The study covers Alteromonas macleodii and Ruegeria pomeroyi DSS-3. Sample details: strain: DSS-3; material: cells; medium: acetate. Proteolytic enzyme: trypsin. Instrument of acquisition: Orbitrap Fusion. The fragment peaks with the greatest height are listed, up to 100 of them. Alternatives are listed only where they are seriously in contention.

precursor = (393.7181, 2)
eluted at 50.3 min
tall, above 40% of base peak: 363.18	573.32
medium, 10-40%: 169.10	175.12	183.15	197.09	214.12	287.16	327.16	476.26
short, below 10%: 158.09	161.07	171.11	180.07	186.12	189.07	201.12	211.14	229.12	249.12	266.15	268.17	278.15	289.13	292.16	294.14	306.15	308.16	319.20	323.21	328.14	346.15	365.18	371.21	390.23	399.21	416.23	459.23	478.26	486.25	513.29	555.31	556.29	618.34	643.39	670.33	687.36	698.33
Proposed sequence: VNPIGMR
Match probability: 0.99
Mods: none | Chemical formula: C33H59N11O9S | Cleavages seen: 5 of 6 | Organism: Ruegeria pomeroyi | Neutral mass: 785.422 Da | Stretches of unproven order: G5-M6
Annotated peaks:
mz,ion
175.12,y1+
363.18,y3+
476.26,y4+
573.32,y5+
287.16,y5++
687.36,y6+
214.12,b2+
158.09,y1-NH3+
289.13,y2-NH3+
346.15,y3-NH3+
556.29,y5-NH3+
670.33,y6-NH3+
197.09,b2-NH3+
294.14,b3-NH3+
186.12,a2+
161.07,int(GM-CO)
171.11,int(IG)
183.15,int(PI-CO)
189.07,int(GM)
211.14,int(PI)
268.17,int(PIG)
399.21,int(PIGM)